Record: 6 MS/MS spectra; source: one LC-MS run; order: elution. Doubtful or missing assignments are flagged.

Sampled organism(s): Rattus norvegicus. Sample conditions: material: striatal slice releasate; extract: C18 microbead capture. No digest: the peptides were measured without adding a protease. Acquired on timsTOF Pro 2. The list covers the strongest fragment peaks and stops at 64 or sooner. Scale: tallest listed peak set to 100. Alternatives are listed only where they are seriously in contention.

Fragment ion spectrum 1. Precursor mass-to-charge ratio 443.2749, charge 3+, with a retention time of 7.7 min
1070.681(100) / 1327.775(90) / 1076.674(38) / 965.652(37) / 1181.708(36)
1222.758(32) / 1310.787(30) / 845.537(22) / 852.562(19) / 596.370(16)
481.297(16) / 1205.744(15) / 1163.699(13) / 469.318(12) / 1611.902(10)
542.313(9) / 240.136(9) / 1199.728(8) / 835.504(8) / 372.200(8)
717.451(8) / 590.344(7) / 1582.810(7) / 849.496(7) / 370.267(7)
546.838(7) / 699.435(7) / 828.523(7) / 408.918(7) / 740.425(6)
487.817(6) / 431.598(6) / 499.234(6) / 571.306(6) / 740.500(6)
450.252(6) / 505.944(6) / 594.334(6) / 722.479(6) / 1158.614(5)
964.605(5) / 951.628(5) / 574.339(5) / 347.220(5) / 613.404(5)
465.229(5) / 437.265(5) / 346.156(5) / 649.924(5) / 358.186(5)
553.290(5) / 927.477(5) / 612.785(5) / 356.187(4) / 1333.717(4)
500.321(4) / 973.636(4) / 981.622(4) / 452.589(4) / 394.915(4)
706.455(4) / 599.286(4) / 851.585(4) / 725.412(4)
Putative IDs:
1. KEPKKEIKKIS (95%)
Formula: C60H110N16O17
Theoretical neutral mass: 1326.8235 Da
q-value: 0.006
Protein match: Microtubule-associated protein 1B (Map1b, P15205)
Residues: 724-734
Observed mass: 1326.803 Da
Interpreted peaks:
1070.681(100) <y9> / 1327.775(90) <?> / 1076.674(38) <?> / 965.652(37) <?> / 1181.708(36) <y10-H2O>
1222.758(32) <b10> / 1310.787(30) <?> / 845.537(22) <y7> / 852.562(19) <?> / 596.370(16) <int PKKEI>
481.297(16) <?> / 1205.744(15) <b10-NH3> / 1163.699(13) <?> / 469.318(12) <?> / 1611.902(10) <?>
542.313(9) <?> / 240.136(9) <b2-H2O> / 1199.728(8) <y10> / 835.504(8) <b7-H2O> / 372.200(8) <?>
717.451(8) <y6> / 590.344(7) <?> / 1582.810(7) <?> / 849.496(7) <?> / 370.267(7) <?>
546.838(7) <b9-NH3^2> / 699.435(7) <y6-H2O> / 828.523(7) <y7-NH3> / 408.918(7) <?> / 740.425(6) <b6>
487.817(6) <?> / 431.598(6) <?> / 499.234(6) <?> / 571.306(6) <?> / 740.500(6) <?>
450.252(6) <?> / 505.944(6) <?> / 594.334(6) <?> / 722.479(6) <?> / 1158.614(5) <?>
964.605(5) <?> / 951.628(5) <?> / 574.339(5) <?> / 347.220(5) <y3> / 613.404(5) <?>
465.229(5) <?> / 437.265(5) <prec-H2O^3> / 346.156(5) <?> / 649.924(5) <?> / 358.186(5) <?>
553.290(5) <?> / 927.477(5) <?> / 612.785(5) <?> / 356.187(4) <?> / 1333.717(4) <?>
500.321(4) <?> / 973.636(4) <y8> / 981.622(4) <b8> / 452.589(4) <?> / 394.915(4) <?>
706.455(4) <?> / 599.286(4) <?> / 851.585(4) <?> / 725.412(4) <?>

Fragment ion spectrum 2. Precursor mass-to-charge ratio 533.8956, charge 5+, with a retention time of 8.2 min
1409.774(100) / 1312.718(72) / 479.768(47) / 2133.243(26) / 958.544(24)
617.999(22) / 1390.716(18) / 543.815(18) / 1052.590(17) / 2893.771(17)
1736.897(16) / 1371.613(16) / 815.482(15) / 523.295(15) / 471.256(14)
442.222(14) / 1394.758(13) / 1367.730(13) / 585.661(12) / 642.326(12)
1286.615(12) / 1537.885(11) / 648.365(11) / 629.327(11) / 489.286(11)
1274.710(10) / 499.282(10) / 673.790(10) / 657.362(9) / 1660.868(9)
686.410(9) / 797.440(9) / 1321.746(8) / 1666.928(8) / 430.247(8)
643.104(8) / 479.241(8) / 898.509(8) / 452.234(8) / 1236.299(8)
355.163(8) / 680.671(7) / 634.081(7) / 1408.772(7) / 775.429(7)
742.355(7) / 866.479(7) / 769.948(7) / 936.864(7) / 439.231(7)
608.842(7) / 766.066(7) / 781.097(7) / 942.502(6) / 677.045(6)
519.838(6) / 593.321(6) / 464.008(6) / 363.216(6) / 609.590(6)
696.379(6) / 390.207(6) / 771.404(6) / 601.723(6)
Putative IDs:
1. TEKKAKEPSEKPPEKPSKSERVR (90%)
Formula: C114H197N35O38
Theoretical neutral mass: 2664.4559 Da
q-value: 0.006
Observed mass: 2664.442 Da
Interpreted peaks:
1409.774(100) <y12> / 1312.718(72) <y11> / 479.768(47) <y8^2> / 2133.243(26) <?> / 958.544(24) <y8>
617.999(22) <?> / 1390.716(18) <?> / 543.815(18) <y9^2> / 1052.590(17) <?> / 2893.771(17) <?>
1736.897(16) <y15-NH3> / 1371.613(16) <?> / 815.482(15) <b7> / 523.295(15) <?> / 471.256(14) <y8-NH3^2>
442.222(14) <int KEPS> / 1394.758(13) <?> / 1367.730(13) <?> / 585.661(12) <?> / 642.326(12) <?>
1286.615(12) <?> / 1537.885(11) <y13> / 648.365(11) <y11-NH3^2> / 629.327(11) <y5-NH3> / 489.286(11) <?>
1274.710(10) <?> / 499.282(10) <?> / 673.790(10) <?> / 657.362(9) <?> / 1660.868(9) <?>
686.410(9) <b6> / 797.440(9) <b7-H2O> / 1321.746(8) <?> / 1666.928(8) <y14> / 430.247(8) <?>
643.104(8) <?> / 479.241(8) <?> / 898.509(8) <?> / 452.234(8) <?> / 1236.299(8) <?>
355.163(8) <?> / 680.671(7) <?> / 634.081(7) <?> / 1408.772(7) <?> / 775.429(7) <?>
742.355(7) <?> / 866.479(7) <?> / 769.948(7) <?> / 936.864(7) <?> / 439.231(7) <?>
608.842(7) <?> / 766.066(7) <?> / 781.097(7) <?> / 942.502(6) <?> / 677.045(6) <?>
519.838(6) <?> / 593.321(6) <?> / 464.008(6) <?> / 363.216(6) <?> / 609.590(6) <?>
696.379(6) <y12-H2O^2> / 390.207(6) <?> / 771.404(6) <?> / 601.723(6) <?>

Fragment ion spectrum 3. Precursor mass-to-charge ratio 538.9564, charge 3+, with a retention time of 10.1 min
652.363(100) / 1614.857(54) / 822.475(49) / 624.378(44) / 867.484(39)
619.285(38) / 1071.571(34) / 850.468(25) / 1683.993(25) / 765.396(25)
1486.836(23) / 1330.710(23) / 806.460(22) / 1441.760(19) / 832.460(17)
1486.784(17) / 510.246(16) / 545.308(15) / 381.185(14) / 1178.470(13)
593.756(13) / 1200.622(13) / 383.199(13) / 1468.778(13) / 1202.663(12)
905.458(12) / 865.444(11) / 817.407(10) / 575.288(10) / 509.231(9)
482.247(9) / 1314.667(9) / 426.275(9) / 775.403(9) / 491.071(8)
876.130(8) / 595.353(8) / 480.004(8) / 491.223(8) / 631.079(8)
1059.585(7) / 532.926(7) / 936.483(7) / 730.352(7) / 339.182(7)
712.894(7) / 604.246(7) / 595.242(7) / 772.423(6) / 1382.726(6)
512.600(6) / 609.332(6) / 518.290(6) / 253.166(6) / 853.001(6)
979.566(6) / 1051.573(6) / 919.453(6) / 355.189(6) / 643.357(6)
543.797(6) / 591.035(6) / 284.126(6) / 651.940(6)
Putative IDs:
1. GVLRPEPTKQQPHQ (95%)
Formula: C70H115N23O21
Theoretical neutral mass: 1613.8638 Da
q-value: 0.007
Protein match: Synaptopodin (Synpo, Q9Z327)
Residues: 785-798
Observed mass: 1613.847 Da
Interpreted peaks:
652.363(100) <b6> / 1614.857(54) <prec> / 822.475(49) <a8> / 624.378(44) <a6> / 867.484(39) <?>
619.285(38) <?> / 1071.571(34) <?> / 850.468(25) <b8> / 1683.993(25) <?> / 765.396(25) <y6>
1486.836(23) <?> / 1330.710(23) <?> / 806.460(22) <?> / 1441.760(19) <y12-NH3> / 832.460(17) <b8-H2O>
1486.784(17) <?> / 510.246(16) <?> / 545.308(15) <b10-NH3^2> / 381.185(14) <y3> / 1178.470(13) <?>
593.756(13) <?> / 1200.622(13) <?> / 383.199(13) <y6^2> / 1468.778(13) <b13> / 1202.663(12) <?>
905.458(12) <?> / 865.444(11) <?> / 817.407(10) <?> / 575.288(10) <?> / 509.231(9) <y4>
482.247(9) <y8^2> / 1314.667(9) <b12-NH3> / 426.275(9) <b4> / 775.403(9) <?> / 491.071(8) <?>
876.130(8) <?> / 595.353(8) <?> / 480.004(8) <?> / 491.223(8) <y4-H2O> / 631.079(8) <?>
1059.585(7) <?> / 532.926(7) <?> / 936.483(7) <?> / 730.352(7) <?> / 339.182(7) <?>
712.894(7) <?> / 604.246(7) <?> / 595.242(7) <?> / 772.423(6) <?> / 1382.726(6) <?>
512.600(6) <?> / 609.332(6) <b11-NH3^2> / 518.290(6) <?> / 253.166(6) <b5-H2O^2> / 853.001(6) <?>
979.566(6) <?> / 1051.573(6) <?> / 919.453(6) <?> / 355.189(6) <?> / 643.357(6) <?>
543.797(6) <?> / 591.035(6) <?> / 284.126(6) <y2> / 651.940(6) <?>

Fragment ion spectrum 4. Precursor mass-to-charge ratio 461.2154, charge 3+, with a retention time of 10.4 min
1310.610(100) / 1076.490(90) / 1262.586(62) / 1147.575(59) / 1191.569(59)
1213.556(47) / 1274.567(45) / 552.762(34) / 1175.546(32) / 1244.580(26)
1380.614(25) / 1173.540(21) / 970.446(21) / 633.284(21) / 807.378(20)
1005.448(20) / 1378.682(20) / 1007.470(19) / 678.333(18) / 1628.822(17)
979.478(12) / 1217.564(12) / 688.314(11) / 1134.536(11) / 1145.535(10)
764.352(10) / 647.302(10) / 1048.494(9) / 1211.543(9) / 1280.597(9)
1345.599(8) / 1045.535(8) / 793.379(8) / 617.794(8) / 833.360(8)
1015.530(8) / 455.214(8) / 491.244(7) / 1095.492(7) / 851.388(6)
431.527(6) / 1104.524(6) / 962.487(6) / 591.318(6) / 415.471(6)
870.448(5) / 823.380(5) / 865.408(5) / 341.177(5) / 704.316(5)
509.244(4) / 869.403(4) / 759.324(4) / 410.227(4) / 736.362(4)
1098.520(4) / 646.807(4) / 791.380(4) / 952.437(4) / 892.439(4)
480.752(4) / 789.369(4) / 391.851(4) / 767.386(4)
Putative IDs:
1. APDKYESREVST (99%)
Formula: C58H92N16O23
Theoretical neutral mass: 1380.6521 Da
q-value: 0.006
Protein match: Rat myelin-associated glycoprotein (S-MAG) C-term (Q6LBV1)
Residues: 149-160
Observed mass: 1380.624 Da
Interpreted peaks:
1310.610(100) <y11> / 1076.490(90) <b9> / 1262.586(62) <b11> / 1147.575(59) <a10> / 1191.569(59) <?>
1213.556(47) <y10> / 1274.567(45) <?> / 552.762(34) <?> / 1175.546(32) <b10> / 1244.580(26) <b11-H2O>
1380.614(25) <?> / 1173.540(21) <?> / 970.446(21) <y8> / 633.284(21) <int PDKYE> / 807.378(20) <y7>
1005.448(20) <?> / 1378.682(20) <?> / 1007.470(19) <?> / 678.333(18) <y6> / 1628.822(17) <?>
979.478(12) <?> / 1217.564(12) <?> / 688.314(11) <?> / 1134.536(11) <?> / 1145.535(10) <?>
764.352(10) <?> / 647.302(10) <y11-NH3^2> / 1048.494(9) <a9> / 1211.543(9) <?> / 1280.597(9) <?>
1345.599(8) <?> / 1045.535(8) <?> / 793.379(8) <?> / 617.794(8) <?> / 833.360(8) <?>
1015.530(8) <?> / 455.214(8) <prec-H2O^3> / 491.244(7) <?> / 1095.492(7) <?> / 851.388(6) <?>
431.527(6) <?> / 1104.524(6) <?> / 962.487(6) <?> / 591.318(6) <?> / 415.471(6) <?>
870.448(5) <?> / 823.380(5) <?> / 865.408(5) <?> / 341.177(5) <int PDK> / 704.316(5) <b6>
509.244(4) <?> / 869.403(4) <?> / 759.324(4) <?> / 410.227(4) <?> / 736.362(4) <?>
1098.520(4) <y9> / 646.807(4) <y11-H2O^2> / 791.380(4) <?> / 952.437(4) <y8-H2O> / 892.439(4) <?>
480.752(4) <?> / 789.369(4) <y7-H2O> / 391.851(4) <?> / 767.386(4) <?>

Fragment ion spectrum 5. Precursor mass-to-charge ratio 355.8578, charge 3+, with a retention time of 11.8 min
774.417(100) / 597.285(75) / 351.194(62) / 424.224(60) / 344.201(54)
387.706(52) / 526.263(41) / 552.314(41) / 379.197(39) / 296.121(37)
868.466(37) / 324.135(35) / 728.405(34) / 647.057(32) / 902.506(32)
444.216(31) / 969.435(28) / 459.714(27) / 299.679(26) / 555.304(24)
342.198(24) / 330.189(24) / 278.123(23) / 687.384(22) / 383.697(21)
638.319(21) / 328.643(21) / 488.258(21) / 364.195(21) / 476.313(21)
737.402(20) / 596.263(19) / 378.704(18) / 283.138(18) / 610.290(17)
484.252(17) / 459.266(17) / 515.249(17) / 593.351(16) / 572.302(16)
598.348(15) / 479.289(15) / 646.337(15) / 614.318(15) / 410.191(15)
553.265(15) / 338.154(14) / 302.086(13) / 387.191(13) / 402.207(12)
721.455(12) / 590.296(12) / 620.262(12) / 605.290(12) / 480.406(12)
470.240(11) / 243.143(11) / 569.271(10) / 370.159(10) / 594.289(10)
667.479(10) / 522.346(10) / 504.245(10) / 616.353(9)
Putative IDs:
1. YKSAHKGFK (75%)
2. something else (25%)
Observed mass: 1064.552 Da
Interpreted peaks:
774.417(100) <y7> / 597.285(75) <?> / 351.194(62) <y3> / 424.224(60) <int KSAH> / 344.201(54) <y6^2>
387.706(52) <y7^2> / 526.263(41) <?> / 552.314(41) <?> / 379.197(39) <b3> / 296.121(37) <?>
868.466(37) <?> / 324.135(35) <?> / 728.405(34) <?> / 647.057(32) <?> / 902.506(32) <y8>
444.216(31) <?> / 969.435(28) <?> / 459.714(27) <?> / 299.679(26) <?> / 555.304(24) <?>
342.198(24) <?> / 330.189(24) <?> / 278.123(23) <?> / 687.384(22) <y6> / 383.697(21) <?>
638.319(21) <?> / 328.643(21) <?> / 488.258(21) <?> / 364.195(21) <?> / 476.313(21) <?>
737.402(20) <?> / 596.263(19) <?> / 378.704(18) <y7-H2O^2> / 283.138(18) <?> / 610.290(17) <?>
484.252(17) <?> / 459.266(17) <?> / 515.249(17) <?> / 593.351(16) <?> / 572.302(16) <?>
598.348(15) <?> / 479.289(15) <y4> / 646.337(15) <?> / 614.318(15) <?> / 410.191(15) <?>
553.265(15) <?> / 338.154(14) <?> / 302.086(13) <?> / 387.191(13) <?> / 402.207(12) <?>
721.455(12) <?> / 590.296(12) <?> / 620.262(12) <?> / 605.290(12) <?> / 480.406(12) <?>
470.240(11) <int HKGF> / 243.143(11) <?> / 569.271(10) <b5-H2O> / 370.159(10) <?> / 594.289(10) <?>
667.479(10) <?> / 522.346(10) <?> / 504.245(10) <?> / 616.353(9) <y5>

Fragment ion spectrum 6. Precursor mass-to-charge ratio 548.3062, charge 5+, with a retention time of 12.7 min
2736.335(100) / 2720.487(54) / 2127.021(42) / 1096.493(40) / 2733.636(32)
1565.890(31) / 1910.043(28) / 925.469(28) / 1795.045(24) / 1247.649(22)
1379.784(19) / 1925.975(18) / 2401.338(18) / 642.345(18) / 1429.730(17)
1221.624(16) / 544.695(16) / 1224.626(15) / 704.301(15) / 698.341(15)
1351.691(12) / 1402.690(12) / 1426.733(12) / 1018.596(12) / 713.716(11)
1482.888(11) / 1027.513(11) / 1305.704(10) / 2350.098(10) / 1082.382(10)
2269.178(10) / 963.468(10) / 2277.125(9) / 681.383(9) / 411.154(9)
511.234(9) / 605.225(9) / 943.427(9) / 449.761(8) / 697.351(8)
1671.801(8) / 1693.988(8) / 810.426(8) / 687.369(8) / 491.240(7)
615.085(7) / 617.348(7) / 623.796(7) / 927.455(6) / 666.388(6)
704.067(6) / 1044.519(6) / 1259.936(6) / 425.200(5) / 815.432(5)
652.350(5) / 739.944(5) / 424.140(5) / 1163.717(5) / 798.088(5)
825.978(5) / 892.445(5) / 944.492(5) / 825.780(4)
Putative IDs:
1. QIRETSLDTKSVSEGHLKRNIVVK (90%)
Formula: C117H205N37O38
Theoretical neutral mass: 2736.5246 Da
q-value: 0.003
Protein match: Glial fibrillary acidic protein (Gfap, P47819)
Residues: 386-409
Observed mass: 2736.495 Da
Interpreted peaks:
2736.335(100) <?> / 2720.487(54) <?> / 2127.021(42) <?> / 1096.493(40) <?> / 2733.636(32) <?>
1565.890(31) <y14> / 1910.043(28) <y17> / 925.469(28) <b8-H2O> / 1795.045(24) <y16> / 1247.649(22) <?>
1379.784(19) <y12> / 1925.975(18) <?> / 2401.338(18) <?> / 642.345(18) <?> / 1429.730(17) <?>
1221.624(16) <?> / 544.695(16) <prec-H2O^5> / 1224.626(15) <?> / 704.301(15) <?> / 698.341(15) <b6-NH3>
1351.691(12) <?> / 1402.690(12) <?> / 1426.733(12) <?> / 1018.596(12) <?> / 713.716(11) <?>
1482.888(11) <?> / 1027.513(11) <b9-NH3> / 1305.704(10) <?> / 2350.098(10) <?> / 1082.382(10) <?>
2269.178(10) <?> / 963.468(10) <?> / 2277.125(9) <?> / 681.383(9) <y12-H2O^2> / 411.154(9) <int SEGH>
511.234(9) <?> / 605.225(9) <?> / 943.427(9) <?> / 449.761(8) <?> / 697.351(8) <b6-H2O>
1671.801(8) <?> / 1693.988(8) <y15> / 810.426(8) <b7-H2O> / 687.369(8) <?> / 491.240(7) <?>
615.085(7) <?> / 617.348(7) <?> / 623.796(7) <?> / 927.455(6) <?> / 666.388(6) <?>
704.067(6) <y19^3> / 1044.519(6) <b9> / 1259.936(6) <?> / 425.200(5) <?> / 815.432(5) <?>
652.350(5) <?> / 739.944(5) <y13^2> / 424.140(5) <?> / 1163.717(5) <y10> / 798.088(5) <?>
825.978(5) <?> / 892.445(5) <?> / 944.492(5) <?> / 825.780(4) <?>